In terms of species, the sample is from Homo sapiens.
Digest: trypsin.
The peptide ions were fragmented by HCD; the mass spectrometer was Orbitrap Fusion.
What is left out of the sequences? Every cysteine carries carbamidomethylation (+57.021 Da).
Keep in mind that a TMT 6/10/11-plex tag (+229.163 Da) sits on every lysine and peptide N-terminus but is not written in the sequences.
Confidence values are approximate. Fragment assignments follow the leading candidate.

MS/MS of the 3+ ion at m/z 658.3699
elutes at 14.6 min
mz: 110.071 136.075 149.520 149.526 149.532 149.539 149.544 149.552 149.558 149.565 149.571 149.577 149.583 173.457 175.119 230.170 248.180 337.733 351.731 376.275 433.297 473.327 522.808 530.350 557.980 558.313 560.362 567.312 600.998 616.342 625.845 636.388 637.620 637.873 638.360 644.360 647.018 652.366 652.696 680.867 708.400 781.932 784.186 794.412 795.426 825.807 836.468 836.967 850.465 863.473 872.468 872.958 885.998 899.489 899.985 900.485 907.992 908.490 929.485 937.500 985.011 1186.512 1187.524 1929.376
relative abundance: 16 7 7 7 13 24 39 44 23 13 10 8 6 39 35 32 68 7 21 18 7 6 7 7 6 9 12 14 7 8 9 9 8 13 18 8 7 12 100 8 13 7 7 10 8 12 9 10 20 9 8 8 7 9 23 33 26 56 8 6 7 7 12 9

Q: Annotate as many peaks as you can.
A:
| m/z | ion |
|---|---|
| 110.071 | imm(H) |
| 175.119 | y1 |
| 230.170 | tag ion |
| 522.808 | y6^2+ |
| 558.313 | y4 |
| 652.366 | precursor-H2O^3+ |
| 652.696 | precursor-NH3^3+ |
| 708.400 | b8^2+ |
| 781.932 | b9^2+ |
| 794.412 | y11^2+ |
| 850.465 | b10^2+ |
| 899.985 | b11^2+ |
| 900.485 | b11^2+ isotope |
| 929.485 | b6 |

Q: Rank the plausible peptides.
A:
* RVEEGEKEFHVR	high, 98%

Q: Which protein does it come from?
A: Platelet-activating factor acetylhydrolase 2, cytoplasmic (PAFAH2, Q99487), residues 170 to 181.

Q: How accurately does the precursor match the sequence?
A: Since the calculated m/z is 658.3705, the error works out to -0.9 ppm.